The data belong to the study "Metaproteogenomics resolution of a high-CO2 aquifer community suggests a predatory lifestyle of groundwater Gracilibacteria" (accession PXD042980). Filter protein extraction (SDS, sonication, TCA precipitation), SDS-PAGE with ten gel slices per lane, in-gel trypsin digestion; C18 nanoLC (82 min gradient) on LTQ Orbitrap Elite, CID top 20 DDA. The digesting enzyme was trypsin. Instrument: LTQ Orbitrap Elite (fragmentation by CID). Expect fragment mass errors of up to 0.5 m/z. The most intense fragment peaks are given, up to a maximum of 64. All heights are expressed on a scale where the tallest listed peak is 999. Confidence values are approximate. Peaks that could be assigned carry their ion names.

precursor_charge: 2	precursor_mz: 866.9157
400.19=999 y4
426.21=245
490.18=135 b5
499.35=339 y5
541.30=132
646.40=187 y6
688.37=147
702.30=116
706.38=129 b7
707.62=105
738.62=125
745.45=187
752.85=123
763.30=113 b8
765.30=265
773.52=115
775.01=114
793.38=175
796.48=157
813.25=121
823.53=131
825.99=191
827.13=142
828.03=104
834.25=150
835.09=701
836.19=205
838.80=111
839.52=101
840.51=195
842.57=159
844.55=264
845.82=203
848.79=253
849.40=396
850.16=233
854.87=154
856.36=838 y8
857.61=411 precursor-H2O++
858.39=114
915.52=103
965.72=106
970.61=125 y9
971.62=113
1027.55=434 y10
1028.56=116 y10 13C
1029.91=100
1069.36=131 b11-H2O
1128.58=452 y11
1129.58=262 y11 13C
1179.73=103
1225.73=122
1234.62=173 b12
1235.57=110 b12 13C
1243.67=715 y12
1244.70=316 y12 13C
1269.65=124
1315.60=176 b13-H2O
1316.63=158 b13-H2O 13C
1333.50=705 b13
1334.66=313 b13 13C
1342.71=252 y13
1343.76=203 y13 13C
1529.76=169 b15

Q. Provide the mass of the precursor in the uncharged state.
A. A neutral mass of 1731.817 Da follows from (m/z − 1.00728) × 2.

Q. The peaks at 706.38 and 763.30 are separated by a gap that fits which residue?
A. The peaks are 56.92 apart, matching glycine (G) with residue mass 57.02.

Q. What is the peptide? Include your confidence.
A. GM(ox)DAVDTGNPLM(ox)VPVGK
Estimated confidence: 99%

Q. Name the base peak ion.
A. Assignment for m/z 400.19: y4, i.e. the last 4 residues (PVGK), charge 1+.